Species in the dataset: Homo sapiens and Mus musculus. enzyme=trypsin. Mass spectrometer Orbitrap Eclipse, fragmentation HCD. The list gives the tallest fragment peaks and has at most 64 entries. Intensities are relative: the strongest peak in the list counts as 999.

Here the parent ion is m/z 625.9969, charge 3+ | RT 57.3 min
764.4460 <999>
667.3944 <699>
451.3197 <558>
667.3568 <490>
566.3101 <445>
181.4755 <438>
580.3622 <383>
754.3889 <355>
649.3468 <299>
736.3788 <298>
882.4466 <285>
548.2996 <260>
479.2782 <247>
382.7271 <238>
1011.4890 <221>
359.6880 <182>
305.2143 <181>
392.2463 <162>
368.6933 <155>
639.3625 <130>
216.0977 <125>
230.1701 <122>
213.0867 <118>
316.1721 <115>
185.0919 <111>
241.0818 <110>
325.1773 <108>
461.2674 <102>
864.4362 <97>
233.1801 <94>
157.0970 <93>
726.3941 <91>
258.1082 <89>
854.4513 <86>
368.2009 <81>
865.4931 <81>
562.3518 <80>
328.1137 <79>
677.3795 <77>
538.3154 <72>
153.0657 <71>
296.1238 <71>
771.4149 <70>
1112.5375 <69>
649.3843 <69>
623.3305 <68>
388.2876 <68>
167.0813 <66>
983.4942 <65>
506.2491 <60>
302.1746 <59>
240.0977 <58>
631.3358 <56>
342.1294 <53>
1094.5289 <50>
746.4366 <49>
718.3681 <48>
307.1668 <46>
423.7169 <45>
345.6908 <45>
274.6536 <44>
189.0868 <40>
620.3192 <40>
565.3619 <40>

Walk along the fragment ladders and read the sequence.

For precursor m/z 625.9969 and charge 3+: neutral mass 1874.969 Da.

y ladder (C-terminus first), start = water + proton (19.018):
y1 451.3197: +432.3019 = K(+304.21)
y2 580.3622: +129.0425 = E
y3 667.3944: +87.0322 = S
y4 764.4460: +97.0516 = P
y5 865.4931: +101.0471 = T
The whole peptide (MH+) lies 1010.48 above the last y ion, matching a stretch that the mass alone does not identify

b series, reading in from the N-terminus, initial value a proton (1.007):
b1 392.2463: +391.2390 = S with the terminal +304.21
b2 479.2782: +87.0319 = S
b3 566.3101: +87.0319 = S
b4 667.3568: +101.0467 = T
b5 754.3889: +87.0321 = S
b6 882.4466: +128.0577 = Q
b7 1011.4890: +129.0424 = E
b8 1112.5375: +101.0485 = T

Result: [+304.2071]-SSSTSQETPSEK[+304.2071], 1874.972 Da (calculated).

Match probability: 0.99
Matched peaks: internal PS-CO (157.0970), internal PS-H2O (167.0813), internal PS (185.0919), internal ST (189.0868), internal SQ (216.0977), internal QE-H2O (240.0977), internal QE (258.1082), whole tag (305.2143), y4^2 (382.7271), b1 (392.2463), y1 (451.3197), b2-H2O (461.2674), b2 (479.2782), a3 (538.3154), b3-H2O (548.2996), y2-H2O (562.3518), b3 (566.3101), y2 (580.3622), precursor-NH3^3 (620.3192), a4 (639.3625), b4-H2O (649.3468), y3-H2O (649.3843), b4 (667.3568), y3 (667.3944), a5 (726.3941), b5-H2O (736.3788), y4-H2O (746.4366), b5 (754.3889), y4 (764.4460), a6 (854.4513), b6-H2O (864.4362), y5 (865.4931), b6 (882.4466), a7 (983.4942), b7 (1011.4890), b8-H2O (1094.5289), b8 (1112.5375)